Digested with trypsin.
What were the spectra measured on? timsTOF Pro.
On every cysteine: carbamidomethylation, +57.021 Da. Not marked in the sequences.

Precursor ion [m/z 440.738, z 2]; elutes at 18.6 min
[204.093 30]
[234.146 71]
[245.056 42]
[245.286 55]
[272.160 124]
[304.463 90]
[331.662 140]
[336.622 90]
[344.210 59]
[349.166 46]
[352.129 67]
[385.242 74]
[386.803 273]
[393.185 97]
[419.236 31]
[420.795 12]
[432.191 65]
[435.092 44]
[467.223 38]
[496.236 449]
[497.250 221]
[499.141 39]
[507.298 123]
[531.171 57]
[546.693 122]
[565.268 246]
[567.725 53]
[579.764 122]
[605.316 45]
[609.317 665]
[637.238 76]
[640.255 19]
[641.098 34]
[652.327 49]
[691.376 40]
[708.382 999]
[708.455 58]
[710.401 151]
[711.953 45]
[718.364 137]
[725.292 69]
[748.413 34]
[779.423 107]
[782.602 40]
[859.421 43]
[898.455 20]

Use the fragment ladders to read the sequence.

With m/z 440.738 and charge 2+, the precursor has a neutral mass of 879.461 Da.

y ions, from the C-terminus, starting at water plus a proton (19.018):
y2 234.146: +215.128 = a gap, perhaps K + S
y3 349.166: +115.020 = D
y4 496.236: +147.070 = F
y5 609.317: +113.081 = L/I
y6 708.382: +99.065 = V
y7 779.423: +71.041 = A
From: last y ion; to: whole peptide (MH+); difference: 101.05 = T

b ions in order from the N-terminus, measured from a proton (1.007):
b(n) 272.160: +271.153 = residues left unassigned
b(n) 385.242: +113.082 = L/I

These singly charged ions give only part of the sequence: TAVLFD<215.128>. Leu and Ile weigh the same, so both are written L.

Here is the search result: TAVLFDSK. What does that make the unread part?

SK accounts for the 215.128 gap (calc. 215.127).
Its calculated mass is 879.470 Da, and the precursor gives 879.461.

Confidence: very strong
Peak annotations: 234.146 (y2 +SK), 349.166 (y3 +D), 496.236 (y4 +F), 609.317 (y5 +L), 708.382 (y6 +V), 779.423 (y7 +A), 272.160 (b3 +TAV), 385.242 (b4 +L), 691.376 (y6-17)